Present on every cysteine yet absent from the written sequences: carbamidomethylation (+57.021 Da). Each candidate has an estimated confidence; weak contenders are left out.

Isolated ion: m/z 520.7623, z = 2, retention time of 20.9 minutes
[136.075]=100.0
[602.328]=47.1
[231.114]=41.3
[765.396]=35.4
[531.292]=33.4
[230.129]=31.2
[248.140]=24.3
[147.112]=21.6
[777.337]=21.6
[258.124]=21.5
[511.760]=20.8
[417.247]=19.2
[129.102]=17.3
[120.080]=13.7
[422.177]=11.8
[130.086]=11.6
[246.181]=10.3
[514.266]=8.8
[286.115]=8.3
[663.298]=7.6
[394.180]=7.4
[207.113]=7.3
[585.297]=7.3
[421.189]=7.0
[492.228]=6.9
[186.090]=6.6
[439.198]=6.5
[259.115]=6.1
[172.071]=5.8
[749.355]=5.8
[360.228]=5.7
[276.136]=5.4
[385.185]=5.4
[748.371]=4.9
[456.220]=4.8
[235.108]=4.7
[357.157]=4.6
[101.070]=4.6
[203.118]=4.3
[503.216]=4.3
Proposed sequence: QFYANGNVK (99%)
Mods: none | Elemental formula: C47H69N13O14 | Theoretical neutral mass: 1039.5087 Da | Bond coverage: 7 of 8 | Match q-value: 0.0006 | Protein's organism: Fusobacterium nucleatum | Measured neutral mass: 1039.510 Da
Assigned peaks: a1+ = 101.070; imm. F = 120.080; y1-H2O+ = 129.102; y1-NH3+ = 130.086; imm. Y = 136.075; y1+ = 147.112; internal NG = 172.071; internal AN = 186.090; internal YA-CO = 207.113; internal YA = 235.108; y2+ = 246.181; a2+ = 248.140; b2-H2O+ = 258.124; b2+ = 276.136; internal NGN = 286.115; y3+ = 360.228; internal NGNV = 385.185; y4+ = 417.247; b3-H2O+ = 421.189; b3-NH3+ = 422.177; b3+ = 439.198; b4-H2O+ = 492.228; precursor-H2O++ = 511.760; y5-NH3+ = 514.266; y5+ = 531.292; y6-NH3+ = 585.297; y6+ = 602.328; b6-H2O+ = 663.298; y7-NH3+ = 748.371; y7+ = 765.396; b7-H2O+ = 777.337

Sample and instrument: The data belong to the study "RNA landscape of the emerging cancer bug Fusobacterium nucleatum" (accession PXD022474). Sample species: Fusobacterium nucleatum subsp. nucleatum ATCC 23726. Sample details: strain: ATCC 23726. Proteins were subjected to digestion with trypsin. MS/MS on Orbitrap Fusion, fragmentation by HCD.